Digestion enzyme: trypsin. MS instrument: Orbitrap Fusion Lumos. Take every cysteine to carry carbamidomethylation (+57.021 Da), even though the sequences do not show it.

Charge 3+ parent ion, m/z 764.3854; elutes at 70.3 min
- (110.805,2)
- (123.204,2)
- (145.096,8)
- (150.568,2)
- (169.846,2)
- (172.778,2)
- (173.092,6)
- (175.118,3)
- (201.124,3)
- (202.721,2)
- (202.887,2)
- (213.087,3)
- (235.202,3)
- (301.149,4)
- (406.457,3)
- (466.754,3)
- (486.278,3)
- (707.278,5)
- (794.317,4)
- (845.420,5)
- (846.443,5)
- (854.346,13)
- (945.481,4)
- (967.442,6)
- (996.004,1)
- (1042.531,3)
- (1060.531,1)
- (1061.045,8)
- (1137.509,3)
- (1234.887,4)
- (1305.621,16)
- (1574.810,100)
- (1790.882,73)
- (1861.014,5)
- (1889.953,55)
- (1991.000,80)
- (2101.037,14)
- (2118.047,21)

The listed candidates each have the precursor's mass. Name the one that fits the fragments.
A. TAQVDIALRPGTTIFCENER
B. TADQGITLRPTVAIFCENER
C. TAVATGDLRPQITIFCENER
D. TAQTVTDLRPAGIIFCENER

The peptide is TAQTVTDLRPAGIIFCENER (D). Match counts for b and y ions: 8 for A, 5 for B, 6 for C and 13 for D.

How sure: 99%
Assigned peaks: y13 at 1574.810 | y17 at 1991.000 | y15 at 1790.882 | y16 at 1889.953 | y11 at 1305.621 | y18-18 at 2101.037 | y6 at 854.346 | a2 at 145.096 | b2 at 173.092 | y5 at 707.278 | y14^2+ at 845.420 | y16^2+ at 945.481 | b3 at 301.149 | internal-TV at 201.124 | y1 at 175.118 | y17^2+ at 996.004